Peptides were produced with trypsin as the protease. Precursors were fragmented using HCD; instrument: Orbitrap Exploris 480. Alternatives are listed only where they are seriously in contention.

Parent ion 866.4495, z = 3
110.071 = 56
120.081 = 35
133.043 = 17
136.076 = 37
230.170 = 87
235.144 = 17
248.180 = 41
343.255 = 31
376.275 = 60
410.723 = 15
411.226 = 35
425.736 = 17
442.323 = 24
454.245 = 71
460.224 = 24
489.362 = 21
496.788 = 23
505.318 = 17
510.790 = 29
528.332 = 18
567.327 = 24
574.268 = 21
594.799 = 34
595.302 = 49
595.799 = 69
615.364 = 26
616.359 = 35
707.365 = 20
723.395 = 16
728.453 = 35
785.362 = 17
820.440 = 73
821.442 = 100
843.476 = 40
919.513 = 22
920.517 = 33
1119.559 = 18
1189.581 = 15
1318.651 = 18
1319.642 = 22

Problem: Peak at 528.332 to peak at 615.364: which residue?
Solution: Observed difference: 87.032. Matching residue: serine (S). Residue mass: 87.032.

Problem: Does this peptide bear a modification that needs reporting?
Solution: Yes, a TMT 6/10/11-plex tag on the N-terminus, carbamidomethylation on C7, dioxidation on W16 and a TMT 6/10/11-plex tag on K18.

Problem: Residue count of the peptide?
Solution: A total of 18 residues.

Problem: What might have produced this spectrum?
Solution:
1. (+229.16)-LGQSLDC(+57.02)NAEVYVVPW(+31.99)EK(+229.16) (probable)

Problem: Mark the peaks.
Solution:
imm. C(cam) 133.043
imm. Y 136.076
intact tag 230.170
b1 343.255
y1 376.275
y4++ 410.723
y2 505.318
b3 528.332
b4 615.364
y3 723.395
b5 728.453
y4 820.440
b6 843.476
y5 919.513